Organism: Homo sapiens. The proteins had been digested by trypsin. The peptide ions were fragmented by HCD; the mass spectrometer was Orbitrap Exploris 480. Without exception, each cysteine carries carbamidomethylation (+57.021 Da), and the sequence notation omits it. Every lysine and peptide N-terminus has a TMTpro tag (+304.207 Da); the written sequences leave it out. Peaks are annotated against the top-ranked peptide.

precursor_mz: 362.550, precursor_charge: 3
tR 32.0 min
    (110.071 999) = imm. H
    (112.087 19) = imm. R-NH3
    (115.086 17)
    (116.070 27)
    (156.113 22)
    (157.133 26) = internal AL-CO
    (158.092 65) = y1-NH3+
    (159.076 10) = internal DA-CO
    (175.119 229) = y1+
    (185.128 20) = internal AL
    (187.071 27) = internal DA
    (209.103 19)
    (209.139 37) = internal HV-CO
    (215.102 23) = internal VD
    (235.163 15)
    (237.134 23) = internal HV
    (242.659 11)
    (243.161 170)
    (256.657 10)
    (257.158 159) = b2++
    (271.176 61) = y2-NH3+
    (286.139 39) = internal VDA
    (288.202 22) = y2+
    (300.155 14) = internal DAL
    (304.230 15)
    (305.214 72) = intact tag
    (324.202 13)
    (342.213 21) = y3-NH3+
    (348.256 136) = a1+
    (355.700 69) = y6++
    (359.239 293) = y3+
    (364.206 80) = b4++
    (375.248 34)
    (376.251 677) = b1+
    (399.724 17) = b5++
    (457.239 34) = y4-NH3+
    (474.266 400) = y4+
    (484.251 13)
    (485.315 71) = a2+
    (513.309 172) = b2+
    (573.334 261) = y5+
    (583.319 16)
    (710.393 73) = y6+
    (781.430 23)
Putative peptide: AHVDALR [confident]
Modifications: only the fixed ones | Chemical formula: C41[13C]7H81N13[15N]2O13 | Bond coverage: 6 of 6 | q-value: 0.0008 | Protein match: Apolipoprotein A-I (APOA1, P02647) | Measured neutral mass: 1084.628 Da | Order not fixed by the main ion series: none